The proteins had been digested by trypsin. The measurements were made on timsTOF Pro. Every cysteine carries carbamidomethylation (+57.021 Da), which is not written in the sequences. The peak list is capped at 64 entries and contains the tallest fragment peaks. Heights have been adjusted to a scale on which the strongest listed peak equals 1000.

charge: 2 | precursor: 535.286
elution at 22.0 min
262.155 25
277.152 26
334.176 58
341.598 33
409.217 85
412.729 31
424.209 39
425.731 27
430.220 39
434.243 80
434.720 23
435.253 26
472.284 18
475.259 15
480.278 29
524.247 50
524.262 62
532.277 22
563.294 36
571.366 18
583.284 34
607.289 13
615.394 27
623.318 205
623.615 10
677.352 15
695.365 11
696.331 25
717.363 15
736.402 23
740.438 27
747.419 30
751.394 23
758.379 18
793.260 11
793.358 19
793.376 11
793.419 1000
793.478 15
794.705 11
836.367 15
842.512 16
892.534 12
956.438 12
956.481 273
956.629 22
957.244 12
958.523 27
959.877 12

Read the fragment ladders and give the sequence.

For the precursor at m/z 535.286 in charge state 2+, the neutral mass is 1068.557 Da.

y series read C-terminus first; origin at water plus a proton (19.018):
y2 262.155: +243.137 = a gap consistent with D + K, or R + S
y3 409.217: +147.062 = F
y4 524.247: +115.030 = D
y5 623.318: +99.071 = V
y6 736.402: +113.084 = L/I
y7 793.419: +57.017 = G
y8 956.481: +163.062 = Y
What remains between the final y ion and the whole peptide (MH+)? 113.08 = L/I

Beginning at a proton (1.007), read the b ions from the N-terminus:
b2 277.152: +276.145 = a gap consistent with L/I + Y
b3 334.176: +57.024 = G

These steps get as far as LYGLVDF{243.137}, leaving the gaps open. Any L could be I.

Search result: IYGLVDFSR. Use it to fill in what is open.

Gap 243.137 -> SR (243.133)
Its calculated mass is 1068.560 Da, and the precursor gives 1068.557.

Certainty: 0.99
Identified fragments: [(262.155, "y2"), (277.152, "b2"), (334.176, "b3"), (409.217, "y3"), (524.247, "y4"), (623.318, "y5"), (736.402, "y6"), (793.419, "y7"), (956.481, "y8")]